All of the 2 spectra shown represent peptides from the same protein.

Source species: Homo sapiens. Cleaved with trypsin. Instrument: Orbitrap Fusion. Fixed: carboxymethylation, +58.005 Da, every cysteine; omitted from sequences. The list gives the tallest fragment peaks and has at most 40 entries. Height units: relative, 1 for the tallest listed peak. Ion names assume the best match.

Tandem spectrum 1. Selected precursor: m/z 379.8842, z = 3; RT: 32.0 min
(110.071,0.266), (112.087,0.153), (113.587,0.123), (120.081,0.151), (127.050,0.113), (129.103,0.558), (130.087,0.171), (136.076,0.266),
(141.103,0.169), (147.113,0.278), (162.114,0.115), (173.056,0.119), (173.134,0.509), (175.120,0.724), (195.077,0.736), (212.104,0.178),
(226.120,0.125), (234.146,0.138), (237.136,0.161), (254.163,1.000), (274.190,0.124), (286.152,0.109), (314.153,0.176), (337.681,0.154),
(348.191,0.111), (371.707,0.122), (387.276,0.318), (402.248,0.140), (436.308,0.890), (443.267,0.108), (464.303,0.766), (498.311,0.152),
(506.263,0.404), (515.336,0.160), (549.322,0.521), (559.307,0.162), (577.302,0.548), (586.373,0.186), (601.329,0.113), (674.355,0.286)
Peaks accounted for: b2 (254.163) | a4 (436.308) | b4 (464.303) | y1-H2O (129.103) | y6 (577.302) | y5 (506.263) | y7 (674.355) | y1 (147.113) | y1-NH3 (130.087) | b2-NH3 (237.136) | y7^2+ (337.681) | imm R-NH3 (112.087) | y2 (234.146) | internal PAG (226.120) | y3 (348.191)
Assignment: RPPLPAGTNSK
Confidence: 0.99
Close rivals: none

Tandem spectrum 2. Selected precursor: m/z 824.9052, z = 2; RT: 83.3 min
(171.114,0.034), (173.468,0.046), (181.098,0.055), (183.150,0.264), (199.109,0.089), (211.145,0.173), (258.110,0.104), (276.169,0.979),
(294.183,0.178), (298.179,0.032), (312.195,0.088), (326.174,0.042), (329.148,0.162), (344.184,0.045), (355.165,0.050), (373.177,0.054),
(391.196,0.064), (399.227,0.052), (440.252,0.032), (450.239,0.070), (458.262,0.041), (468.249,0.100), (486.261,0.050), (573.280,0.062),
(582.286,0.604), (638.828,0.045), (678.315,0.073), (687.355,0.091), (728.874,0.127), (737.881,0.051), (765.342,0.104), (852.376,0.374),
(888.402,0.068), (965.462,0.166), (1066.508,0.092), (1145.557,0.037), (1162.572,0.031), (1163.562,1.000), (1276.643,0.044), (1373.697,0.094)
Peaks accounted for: y11 (1163.562) | y2 (276.169) | y11^2+ (582.286) | y8 (852.376) | internal PL-CO (183.150) | internal TPL-H2O (294.183) | internal PL (211.145) | y9 (965.462) | y14-H2O^2+ (728.874) | y7 (765.342) | b3-H2O (258.110) | b5-H2O (468.249) | y13 (1373.697) | y10 (1066.508) | y13^2+ (687.355) | internal TP (199.109) | internal TPL (312.195) | y6 (678.315) | y3 (391.196) | y11-H2O^2+ (573.280) | internal TP-H2O (181.098) | b4 (373.177) | internal STPL (399.227) | y14^2+ (737.881) | b4-H2O (355.165) | b5 (486.261) | y12^2+ (638.828) | y12 (1276.643) | a5 (458.262) | y11-H2O (1145.557) | internal TP-CO (171.114)
Assignment: SSTPLPTISSSAEN[+0.9840]TR
Confidence: 0.99
Close rivals: none

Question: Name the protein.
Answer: Lamina-associated polypeptide 2, isoform alpha (TMPO, P42166).

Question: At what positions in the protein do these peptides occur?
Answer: RPPLPAGTNSK (50-60), SSTPLPTISSSAENTR (158-173).

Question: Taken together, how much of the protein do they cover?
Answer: 27 of 694 amino acid residues (4%).